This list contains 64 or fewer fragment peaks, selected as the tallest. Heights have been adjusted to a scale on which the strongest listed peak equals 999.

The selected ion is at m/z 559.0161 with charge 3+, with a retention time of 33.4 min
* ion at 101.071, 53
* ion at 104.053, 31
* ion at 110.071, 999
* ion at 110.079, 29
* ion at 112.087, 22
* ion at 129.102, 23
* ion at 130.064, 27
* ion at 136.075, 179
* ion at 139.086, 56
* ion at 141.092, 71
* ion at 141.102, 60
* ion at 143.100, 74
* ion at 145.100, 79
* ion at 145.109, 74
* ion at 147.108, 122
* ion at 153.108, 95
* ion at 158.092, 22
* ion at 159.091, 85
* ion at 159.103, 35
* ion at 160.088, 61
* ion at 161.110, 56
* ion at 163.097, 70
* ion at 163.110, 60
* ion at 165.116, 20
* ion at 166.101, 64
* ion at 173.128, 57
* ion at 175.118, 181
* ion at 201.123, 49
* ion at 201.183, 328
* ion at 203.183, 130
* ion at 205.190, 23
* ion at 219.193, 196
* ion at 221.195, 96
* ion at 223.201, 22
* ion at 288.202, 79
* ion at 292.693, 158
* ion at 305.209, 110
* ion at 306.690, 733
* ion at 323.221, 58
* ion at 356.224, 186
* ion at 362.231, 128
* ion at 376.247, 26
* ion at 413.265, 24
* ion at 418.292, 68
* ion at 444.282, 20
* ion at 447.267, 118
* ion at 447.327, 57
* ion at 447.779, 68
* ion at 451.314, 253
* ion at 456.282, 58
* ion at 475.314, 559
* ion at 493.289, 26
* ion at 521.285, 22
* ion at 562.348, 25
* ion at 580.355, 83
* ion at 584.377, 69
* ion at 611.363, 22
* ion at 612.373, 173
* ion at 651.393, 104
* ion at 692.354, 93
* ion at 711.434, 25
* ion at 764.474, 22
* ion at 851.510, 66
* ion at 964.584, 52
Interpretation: [iTRAQ8plex]-GLHVISLAEK[iTRAQ8plex]
Confidence in the match: 99%
PTMs: an iTRAQ 8-plex tag on the N-terminus and an iTRAQ 8-plex tag on K10
Chemical formula: C62[13C]14H131N19[15N]2O20
Calculated mass: 1674.0290 Da
Mass error: -1.5 ppm
Share of listed intensity explained: 53%
Assigned peaks: 451.314 (y1) | 580.355 (y2) | 651.393 (y3) | 764.474 (y4) | 851.510 (y5) | 964.584 (y6) | 362.231 (b1) | 475.314 (b2) | 612.373 (b3) | 306.690 (b3^2) | 711.434 (b4) | 356.224 (b4^2) | 456.282 (b6^2) | 562.348 (y2-H2O) | 584.377 (a3) | 173.128 (IS-CO internal) | 201.123 (IS internal) | 110.071 (Imm-H) | 305.209 (whole tag)

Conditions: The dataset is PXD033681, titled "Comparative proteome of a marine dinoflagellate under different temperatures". Sample origin: Prorocentrum donghaiense. Sample conditions: material: cells; medium: K medium in filtered seawater (30 psu); itraq mix: 19, 22, 25 and 28 °C, two biological replicates each. The protease here was trypsin. Spectra from Q Exactive, fragmentation method HCD.